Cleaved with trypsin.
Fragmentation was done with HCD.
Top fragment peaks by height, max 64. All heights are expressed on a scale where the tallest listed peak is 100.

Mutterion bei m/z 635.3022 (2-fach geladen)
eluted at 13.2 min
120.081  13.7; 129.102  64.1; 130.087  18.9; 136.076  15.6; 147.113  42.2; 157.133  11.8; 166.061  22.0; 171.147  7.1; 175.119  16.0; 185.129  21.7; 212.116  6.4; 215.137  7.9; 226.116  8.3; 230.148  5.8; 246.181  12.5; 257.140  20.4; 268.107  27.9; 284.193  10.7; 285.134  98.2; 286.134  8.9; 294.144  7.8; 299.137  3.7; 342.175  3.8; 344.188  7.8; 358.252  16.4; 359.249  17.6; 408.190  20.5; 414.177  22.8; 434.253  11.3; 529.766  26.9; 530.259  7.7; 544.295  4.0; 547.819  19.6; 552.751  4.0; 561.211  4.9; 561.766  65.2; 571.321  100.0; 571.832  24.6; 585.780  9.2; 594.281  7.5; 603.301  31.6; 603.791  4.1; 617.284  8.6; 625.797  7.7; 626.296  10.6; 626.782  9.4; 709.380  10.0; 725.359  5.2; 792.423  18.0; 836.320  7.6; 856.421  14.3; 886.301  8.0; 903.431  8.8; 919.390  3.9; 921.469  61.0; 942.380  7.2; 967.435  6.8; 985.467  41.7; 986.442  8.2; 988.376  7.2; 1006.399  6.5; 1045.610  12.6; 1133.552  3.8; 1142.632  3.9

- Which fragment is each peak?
  y_1 +K = 147.11; y_2 +V = 246.18; y_6 = 709.38; y_7 +M[Oxidation] = 856.42; y_8 +E = 985.47; y_9^2 +H = 561.77; b_2 +FH = 285.13; b_3 +E = 414.18; b_4 +M[Oxidation] = 561.21; y_1-18 = 129.10; y_1-17 = 130.09; y_7-64 = 792.42; y_8-64 = 921.47; y_9-64^2 = 529.77; b_8-18 = 1006.40; a_2 = 257.14; p-64^2 = 603.30; p-18^2 = 626.30; p-17^2 = 626.78; F immonium = 120.08

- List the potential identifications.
  FHEM[Oxidation]FQSTVK
P(correct): 99%

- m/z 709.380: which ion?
  m/z 709.380 corresponds to y_6, i.e. the last 6 residues (FQSTVK), charge 1+.

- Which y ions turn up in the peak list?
  y1, y2, y6, y7, y8 and y9.

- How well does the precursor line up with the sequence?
  The error is +3.1 ppm, given a calculated m/z of 635.3003.

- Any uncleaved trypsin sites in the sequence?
  Missed sites: 0.